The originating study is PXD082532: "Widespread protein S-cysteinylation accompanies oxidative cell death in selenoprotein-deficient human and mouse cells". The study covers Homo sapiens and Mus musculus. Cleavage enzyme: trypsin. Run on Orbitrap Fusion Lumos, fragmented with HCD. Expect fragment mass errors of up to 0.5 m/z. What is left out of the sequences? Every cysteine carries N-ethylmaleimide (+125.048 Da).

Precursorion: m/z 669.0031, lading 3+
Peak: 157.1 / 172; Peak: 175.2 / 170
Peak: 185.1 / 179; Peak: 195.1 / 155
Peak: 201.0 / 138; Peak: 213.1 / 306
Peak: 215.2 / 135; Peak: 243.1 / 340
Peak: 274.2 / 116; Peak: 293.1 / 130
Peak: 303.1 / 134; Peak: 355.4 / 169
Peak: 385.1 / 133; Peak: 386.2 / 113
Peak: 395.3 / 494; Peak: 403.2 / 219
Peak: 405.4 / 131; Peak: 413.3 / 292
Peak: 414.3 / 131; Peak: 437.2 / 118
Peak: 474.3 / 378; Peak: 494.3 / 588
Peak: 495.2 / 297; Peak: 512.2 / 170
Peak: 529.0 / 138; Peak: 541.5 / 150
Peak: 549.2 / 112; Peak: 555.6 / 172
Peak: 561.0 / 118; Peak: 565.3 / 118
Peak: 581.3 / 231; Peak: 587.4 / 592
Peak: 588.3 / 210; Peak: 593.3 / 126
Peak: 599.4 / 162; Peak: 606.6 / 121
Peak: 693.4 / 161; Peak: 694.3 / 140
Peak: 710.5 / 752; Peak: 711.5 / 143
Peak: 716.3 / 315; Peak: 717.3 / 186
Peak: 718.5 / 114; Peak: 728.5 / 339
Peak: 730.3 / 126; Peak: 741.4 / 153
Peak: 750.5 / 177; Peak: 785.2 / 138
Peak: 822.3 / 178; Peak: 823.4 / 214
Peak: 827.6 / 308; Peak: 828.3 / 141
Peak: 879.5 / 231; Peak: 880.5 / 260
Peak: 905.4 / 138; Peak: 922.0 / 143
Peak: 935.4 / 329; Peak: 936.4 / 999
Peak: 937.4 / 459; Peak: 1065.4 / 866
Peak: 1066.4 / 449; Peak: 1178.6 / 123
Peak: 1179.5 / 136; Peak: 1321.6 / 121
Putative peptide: [Acetyl]-IGLSVSEVIEGYEIACR
Chance of being right: 0.85
Alternatives: none
PTMs: acetylation on the N-terminus | Formula: C88H141N21O30S | Precursor error: +0.0 ppm | Bonds covered: 14 of 16 | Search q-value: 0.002 | From protein: T-complex protein 1 subunit theta (CCT8, P50990) | Residues: 121-137 | Protein's organism: Homo sapiens
Peak annotations: 157.1: y1-H2O; 175.2: y1; 185.1: a2; 195.1: b2-H2O; 213.1: b2; 395.3: b4-H2O; 403.2: y2; 405.4: b8-H2O^2; 413.3: b4; 474.3: y3; 494.3: b5-H2O; 512.2: b5; 587.4: y4; 588.3: y4 13C; 599.4: b6; 716.3: y5; 717.3: y5 13C; 728.5: b7; 827.6: b8; 879.5: y6; 936.4: y7; 937.4: y7 13C; 1065.4: y8; 1066.4: y8 13C; 1178.6: y9